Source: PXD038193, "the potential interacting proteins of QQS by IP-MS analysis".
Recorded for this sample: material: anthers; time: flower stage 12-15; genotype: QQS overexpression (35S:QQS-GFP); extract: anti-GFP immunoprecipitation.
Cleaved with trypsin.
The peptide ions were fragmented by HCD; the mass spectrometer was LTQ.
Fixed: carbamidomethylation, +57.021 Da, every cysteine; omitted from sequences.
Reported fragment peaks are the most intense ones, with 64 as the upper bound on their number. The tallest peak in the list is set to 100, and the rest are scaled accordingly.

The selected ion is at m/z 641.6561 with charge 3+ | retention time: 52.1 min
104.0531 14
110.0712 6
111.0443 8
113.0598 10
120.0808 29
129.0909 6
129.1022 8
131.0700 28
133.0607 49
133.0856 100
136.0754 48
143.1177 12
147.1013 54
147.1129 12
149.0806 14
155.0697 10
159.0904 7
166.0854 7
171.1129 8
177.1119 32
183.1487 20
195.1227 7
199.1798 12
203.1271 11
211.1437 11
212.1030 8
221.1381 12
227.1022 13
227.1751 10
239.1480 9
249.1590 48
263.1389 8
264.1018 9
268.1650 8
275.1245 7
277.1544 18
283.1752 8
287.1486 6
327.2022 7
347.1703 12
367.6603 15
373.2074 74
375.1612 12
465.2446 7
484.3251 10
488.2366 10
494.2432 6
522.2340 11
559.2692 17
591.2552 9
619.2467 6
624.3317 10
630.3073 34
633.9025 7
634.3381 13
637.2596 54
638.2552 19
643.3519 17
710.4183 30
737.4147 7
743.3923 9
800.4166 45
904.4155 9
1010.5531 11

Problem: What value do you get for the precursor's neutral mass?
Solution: Neutral mass = 3 × (m/z − 1.00728) = 1921.946 Da.

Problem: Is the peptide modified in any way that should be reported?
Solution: The answer is no.

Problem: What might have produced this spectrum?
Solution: IYPGGYFDPLGLAADPEK
Match probability: 99%

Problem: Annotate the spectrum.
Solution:
* 120.08 = Imm-F
* 129.10 = y1-H2O
* 136.08 = Imm-Y
* 147.11 = y1
* 212.10 = int(PGG)
* 249.16 = a2
* 268.17 = int(PLG)
* 277.15 = b2
* 373.21 = y3
* 488.24 = y4
* 522.23 = int(PGGYF)
* 559.27 = y5
* 630.31 = y6
* 637.26 = int(PGGYFD)
* 743.39 = y7
* 800.42 = y8
* 1010.55 = y10

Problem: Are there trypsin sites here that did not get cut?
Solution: It has none.